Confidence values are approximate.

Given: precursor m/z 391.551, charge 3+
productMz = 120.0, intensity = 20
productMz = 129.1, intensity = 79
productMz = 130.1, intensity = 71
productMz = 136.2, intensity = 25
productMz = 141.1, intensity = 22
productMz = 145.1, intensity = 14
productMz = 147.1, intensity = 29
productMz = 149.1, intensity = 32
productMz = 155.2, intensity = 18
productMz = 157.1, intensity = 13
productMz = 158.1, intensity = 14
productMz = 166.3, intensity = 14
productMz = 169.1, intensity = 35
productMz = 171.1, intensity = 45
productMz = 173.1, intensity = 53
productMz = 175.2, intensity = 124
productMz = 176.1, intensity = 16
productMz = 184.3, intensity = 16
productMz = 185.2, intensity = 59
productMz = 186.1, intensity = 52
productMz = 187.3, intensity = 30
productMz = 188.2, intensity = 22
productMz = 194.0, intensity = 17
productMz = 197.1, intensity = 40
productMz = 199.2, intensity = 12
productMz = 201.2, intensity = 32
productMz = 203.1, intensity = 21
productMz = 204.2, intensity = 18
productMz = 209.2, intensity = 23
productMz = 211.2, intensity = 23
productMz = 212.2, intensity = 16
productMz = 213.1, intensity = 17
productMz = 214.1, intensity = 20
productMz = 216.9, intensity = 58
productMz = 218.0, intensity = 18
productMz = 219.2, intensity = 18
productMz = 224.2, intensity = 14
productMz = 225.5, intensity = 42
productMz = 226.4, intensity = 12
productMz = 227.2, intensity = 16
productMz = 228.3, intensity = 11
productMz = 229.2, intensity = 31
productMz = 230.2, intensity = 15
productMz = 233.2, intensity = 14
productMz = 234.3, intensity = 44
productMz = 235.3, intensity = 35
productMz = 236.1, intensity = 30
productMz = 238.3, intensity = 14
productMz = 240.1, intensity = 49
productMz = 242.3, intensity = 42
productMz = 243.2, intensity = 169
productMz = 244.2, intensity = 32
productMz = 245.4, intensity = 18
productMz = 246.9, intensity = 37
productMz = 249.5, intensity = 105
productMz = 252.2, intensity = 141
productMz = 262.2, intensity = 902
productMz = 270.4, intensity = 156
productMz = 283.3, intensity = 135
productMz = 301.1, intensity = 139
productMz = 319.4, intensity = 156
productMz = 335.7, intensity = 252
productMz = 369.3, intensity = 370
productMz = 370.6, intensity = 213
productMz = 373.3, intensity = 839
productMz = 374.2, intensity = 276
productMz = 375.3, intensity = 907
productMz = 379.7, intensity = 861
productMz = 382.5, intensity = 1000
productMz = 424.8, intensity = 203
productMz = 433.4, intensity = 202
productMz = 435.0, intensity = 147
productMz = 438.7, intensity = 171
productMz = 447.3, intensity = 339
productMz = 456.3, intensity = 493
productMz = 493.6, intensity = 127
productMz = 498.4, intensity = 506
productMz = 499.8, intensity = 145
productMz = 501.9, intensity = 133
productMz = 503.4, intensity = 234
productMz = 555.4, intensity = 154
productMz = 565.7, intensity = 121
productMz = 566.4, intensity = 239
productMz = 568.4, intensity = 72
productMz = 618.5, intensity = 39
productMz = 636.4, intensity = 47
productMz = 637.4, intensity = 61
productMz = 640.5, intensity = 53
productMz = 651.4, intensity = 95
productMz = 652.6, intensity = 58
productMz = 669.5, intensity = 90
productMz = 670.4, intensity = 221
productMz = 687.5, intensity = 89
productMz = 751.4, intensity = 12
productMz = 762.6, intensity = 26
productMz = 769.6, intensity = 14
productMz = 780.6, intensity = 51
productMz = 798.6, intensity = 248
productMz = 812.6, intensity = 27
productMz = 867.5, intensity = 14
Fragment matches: a1 (129.1) | y1 (175.2) | b3^2+ (185.2) | a2 (242.3) | y4^2+ or b2-H2O (252.2) | y2 (262.2) | b6^2+ (335.7) | b3 (369.3) | y3 (375.3) | b8-H2O^2+ (447.3) | b8^2+ (456.3) | b4 (498.4) | b9^2+ or y9-H2O^2+ (499.8) | y4 (503.4) | b5 (555.4) | b6 (670.4) | b7 (798.6)
First choice: RIVEGDQLSR (99%)
Modifications: none; Theoretical neutral mass: 1171.6309 Da; Backbone bonds with an ion: 7 of 9; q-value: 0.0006; Protein match: Putative 2-hydroxyacid dehydrogenase SAV2305 (SAV2305, Q99RW8); Residues: 117-126; Protein's organism: Staphylococcus aureus; Neutral mass: 1171.631 Da; Residues whose order the peaks leave open: R1-V3

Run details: The sample derives from Staphylococcus aureus subsp. aureus str. Newman. The peptides come from proteins digested with trypsin. The fragment scans are low resolution (about ±0.5 m/z).